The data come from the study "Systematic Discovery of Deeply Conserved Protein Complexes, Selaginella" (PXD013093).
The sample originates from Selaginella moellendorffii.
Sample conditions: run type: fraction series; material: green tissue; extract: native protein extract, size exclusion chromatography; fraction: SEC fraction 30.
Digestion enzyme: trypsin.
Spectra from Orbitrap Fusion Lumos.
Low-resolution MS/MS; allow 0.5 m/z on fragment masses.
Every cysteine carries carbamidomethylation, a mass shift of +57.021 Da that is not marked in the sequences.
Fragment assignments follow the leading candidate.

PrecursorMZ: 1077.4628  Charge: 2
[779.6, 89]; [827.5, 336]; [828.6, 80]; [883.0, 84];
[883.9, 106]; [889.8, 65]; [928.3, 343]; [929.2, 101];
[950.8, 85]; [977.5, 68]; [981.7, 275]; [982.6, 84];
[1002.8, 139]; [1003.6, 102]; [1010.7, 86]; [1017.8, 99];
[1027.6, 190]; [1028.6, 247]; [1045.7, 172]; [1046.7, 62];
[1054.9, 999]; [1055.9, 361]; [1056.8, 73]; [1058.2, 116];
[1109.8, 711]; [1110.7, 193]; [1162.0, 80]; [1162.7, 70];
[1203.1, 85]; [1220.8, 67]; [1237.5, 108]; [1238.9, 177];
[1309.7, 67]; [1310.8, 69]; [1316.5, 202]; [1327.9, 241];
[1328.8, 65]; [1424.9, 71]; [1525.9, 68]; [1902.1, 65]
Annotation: 827.5 (y6), 1109.8 (y9 +PGQ), 1238.9 (y10 +E), 1525.9 (y12 +TW), 1045.7 (b8), 1327.9 (b11 +PGQ), 1902.1 (b15), 1220.8 (y10-H2O), 1027.6 (b8-H2O), 1028.6 (b8-NH3), 1309.7 (b11-H2O), 1310.8 (b11-NH3), 828.6 (y6 iso1), 1046.7 (b8 iso1), 1110.7 (y9 iso1), 1328.8 (b11 iso1)
Best hit: GNFYM[Oxidation]TWEPGQPYWQPH
Probability: 0.90
Also possible: none in contention
Molecular formula: C102H128N24O27S
Monoisotopic mass: 2152.9101 Da
Explained intensity: 42%
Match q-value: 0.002
Neutral mass: 2152.911 Da
Cleavage: one end was not made by the enzyme